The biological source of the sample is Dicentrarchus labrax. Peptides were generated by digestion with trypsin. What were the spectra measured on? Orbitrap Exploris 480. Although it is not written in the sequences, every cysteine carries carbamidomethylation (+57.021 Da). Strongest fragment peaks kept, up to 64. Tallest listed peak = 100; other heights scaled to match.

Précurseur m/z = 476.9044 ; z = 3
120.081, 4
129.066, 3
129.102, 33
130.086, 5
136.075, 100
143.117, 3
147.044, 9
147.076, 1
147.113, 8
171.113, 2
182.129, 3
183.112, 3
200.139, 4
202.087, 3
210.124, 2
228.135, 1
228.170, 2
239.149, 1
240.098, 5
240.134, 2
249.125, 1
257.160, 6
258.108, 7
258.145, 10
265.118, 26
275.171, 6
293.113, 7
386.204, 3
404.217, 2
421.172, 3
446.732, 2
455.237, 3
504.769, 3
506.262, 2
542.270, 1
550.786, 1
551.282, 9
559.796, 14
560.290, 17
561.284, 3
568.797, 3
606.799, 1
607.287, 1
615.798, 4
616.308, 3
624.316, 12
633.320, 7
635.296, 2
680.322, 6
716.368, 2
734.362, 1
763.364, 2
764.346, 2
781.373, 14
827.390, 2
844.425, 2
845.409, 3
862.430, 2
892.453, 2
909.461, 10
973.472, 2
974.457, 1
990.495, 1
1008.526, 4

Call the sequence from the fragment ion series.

The 3+ precursor ion, m/z 476.9044, has neutral mass 1427.691 Da.

y series read C-terminus first; origin at water plus a proton (19.018):
y1 147.113: +128.095 = K
y2 275.171: +128.058 = Q
y3 404.217: +129.046 = E
y4 551.282: +147.065 = F
y5 680.322: +129.040 = E
y6 781.373: +101.051 = T
y7 909.461: +128.088 = K
y8 1008.526: +99.065 = V
Remaining mass between the last y ion and MH+: 420.17 = a gap, not read here

Reading from the N-terminal end, the b series starts at a proton (1.007):
b2 293.113: +292.106 = maybe E + Y; order not shown
b3 421.172: +128.059 = Q

Together the steps give <gap 292.106>QVKTEFEQK, with each open stretch written as its mass.

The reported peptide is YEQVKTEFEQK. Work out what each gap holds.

292.106: YE, 292.106 by calculation
Total: 1427.693 Da calculated, 1427.691 Da from the precursor.

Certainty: 0.99
Peak annotations: Imm-Y at 136.08, y1-H2O+ at 129.10, a2+ at 265.12, y9-NH3++ at 560.29, y6+ at 781.37, y9-H2O++ at 559.80, y10-H2O++ at 624.32, y7+ at 909.46, y2-NH3+ at 258.15, y4+ at 551.28, y1+ at 147.11, b2+ at 293.11, y10++ at 633.32, EQ internal at 258.11, y2-H2O+ at 257.16, y2+ at 275.17, y5+ at 680.32, y1-NH3+ at 130.09, EQ-H2O internal at 240.10, Imm-F at 120.08, QV-CO internal at 200.14, y8+ at 1008.53, y9++ at 568.80, y7++ at 455.24, b3+ at 421.17, y3-H2O+ at 386.20, y8++ at 504.77, VK internal at 228.17, y3+ at 404.22, y6-NH3+ at 764.35, y6-H2O+ at 763.36, y7-NH3+ at 892.45, KTEF internal at 506.26, QV internal at 228.14